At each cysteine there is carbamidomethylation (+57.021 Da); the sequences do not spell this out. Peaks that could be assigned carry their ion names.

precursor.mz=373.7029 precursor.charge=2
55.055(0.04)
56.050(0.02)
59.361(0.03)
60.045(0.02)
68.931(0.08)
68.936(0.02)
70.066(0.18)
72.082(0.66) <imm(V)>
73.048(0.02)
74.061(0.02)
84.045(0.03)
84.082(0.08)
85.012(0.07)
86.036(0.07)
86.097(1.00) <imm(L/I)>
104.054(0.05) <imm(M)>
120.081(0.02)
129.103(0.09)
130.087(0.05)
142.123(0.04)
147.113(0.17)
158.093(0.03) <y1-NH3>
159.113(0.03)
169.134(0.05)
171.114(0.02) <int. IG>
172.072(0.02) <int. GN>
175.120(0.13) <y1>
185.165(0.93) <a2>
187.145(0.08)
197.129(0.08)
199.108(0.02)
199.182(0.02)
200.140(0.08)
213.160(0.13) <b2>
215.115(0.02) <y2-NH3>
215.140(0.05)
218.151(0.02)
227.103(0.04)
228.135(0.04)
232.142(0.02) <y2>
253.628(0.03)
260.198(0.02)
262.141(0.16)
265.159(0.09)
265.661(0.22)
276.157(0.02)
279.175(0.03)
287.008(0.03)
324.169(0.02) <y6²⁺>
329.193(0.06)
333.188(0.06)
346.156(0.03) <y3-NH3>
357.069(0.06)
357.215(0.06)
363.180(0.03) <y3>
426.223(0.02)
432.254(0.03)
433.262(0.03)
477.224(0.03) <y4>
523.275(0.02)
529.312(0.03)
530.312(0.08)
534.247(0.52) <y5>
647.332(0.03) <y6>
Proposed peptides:
  VIGNMGR (99%)
PTMs: none
Theoretical neutral mass: 745.3905 Da
Precursor mass error: +1.0 ppm
Share of listed intensity explained: 58%
Cleavages seen: 6 of 6
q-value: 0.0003
From protein: Apolipoprotein B-100 (Apob, E9Q414)
Residues: 491-497
Precursor neutral mass: 745.391 Da
Residues the ladder does not order: none

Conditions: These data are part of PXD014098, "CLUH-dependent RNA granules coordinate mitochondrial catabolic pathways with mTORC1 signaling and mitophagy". This one is from Mus musculus. Sample details: material: primary hepatocytes; genotype: liver-specific Cluh knockout. Enzyme used for proteolysis: trypsin. Spectra were recorded on Q Exactive using HCD fragmentation.